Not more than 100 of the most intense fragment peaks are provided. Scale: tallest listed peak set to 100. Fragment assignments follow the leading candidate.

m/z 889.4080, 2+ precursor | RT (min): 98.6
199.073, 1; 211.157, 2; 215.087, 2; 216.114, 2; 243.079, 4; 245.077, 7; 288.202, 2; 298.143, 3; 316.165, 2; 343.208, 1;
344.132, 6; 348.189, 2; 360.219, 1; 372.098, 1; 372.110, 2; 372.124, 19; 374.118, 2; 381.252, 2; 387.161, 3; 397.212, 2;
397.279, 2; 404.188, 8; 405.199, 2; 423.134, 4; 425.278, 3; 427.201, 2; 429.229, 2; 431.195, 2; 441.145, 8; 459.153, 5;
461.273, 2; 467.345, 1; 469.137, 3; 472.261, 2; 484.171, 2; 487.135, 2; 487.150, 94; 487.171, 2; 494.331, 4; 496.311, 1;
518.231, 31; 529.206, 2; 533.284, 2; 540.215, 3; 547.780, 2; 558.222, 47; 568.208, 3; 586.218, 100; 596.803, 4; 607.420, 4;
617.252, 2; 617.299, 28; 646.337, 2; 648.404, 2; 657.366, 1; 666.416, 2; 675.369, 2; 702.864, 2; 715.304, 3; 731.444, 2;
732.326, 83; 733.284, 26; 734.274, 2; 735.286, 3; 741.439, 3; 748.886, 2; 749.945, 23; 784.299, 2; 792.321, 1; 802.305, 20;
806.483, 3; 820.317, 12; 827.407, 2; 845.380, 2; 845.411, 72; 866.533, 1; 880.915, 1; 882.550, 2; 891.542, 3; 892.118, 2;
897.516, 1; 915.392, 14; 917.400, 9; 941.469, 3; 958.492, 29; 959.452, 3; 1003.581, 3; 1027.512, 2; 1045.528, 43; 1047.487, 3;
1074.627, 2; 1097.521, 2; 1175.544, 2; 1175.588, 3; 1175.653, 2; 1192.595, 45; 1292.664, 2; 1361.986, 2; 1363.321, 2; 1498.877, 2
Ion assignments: 404.188 -> y3 +NDR, 518.231 -> y4 +N, 617.299 -> y5 +V, 732.326 -> y6 +D, 845.411 -> y7 +I, 958.492 -> y8 +L, 1045.528 -> y9 +S, 1192.595 -> y10 +F, 596.803 -> y10(2+), 646.337 -> y11(2+) +V, 243.079 -> b2 +C[+39.9949]V, 372.124 -> b3 +E, 487.150 -> b4 +D, 586.218 -> b5 +V, 733.284 -> b6 +F, 820.317 -> b7 +S, 387.161 -> y3-NH3, 715.304 -> y6-NH3, 827.407 -> y7-H2O, 941.469 -> y8-NH3, 1027.512 -> y9-H2O, 469.137 -> b4-H2O, 568.208 -> b5-H2O, 802.305 -> b7-H2O, 915.392 -> b8-H2O, 215.087 -> a2, 344.132 -> a3, 459.153 -> a4, 558.222 -> a5, 792.321 -> a7, 245.077 -> ED internal, 348.189 -> FSL internal, 461.273 -> FSLI internal
Peptide candidates: {"C[+39.9949]VEDVFSLIDVNNDR": "75%"}
Neutral mass: 1776.801 Da

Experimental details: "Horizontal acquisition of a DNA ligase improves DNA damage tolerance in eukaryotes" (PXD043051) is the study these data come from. In terms of species, the sample is from Adineta vaga. Experimental condition: material: whole animal soluble protein extract. Peptides were generated by digestion with trypsin. The experiment used timsTOF Pro as its mass spectrometer.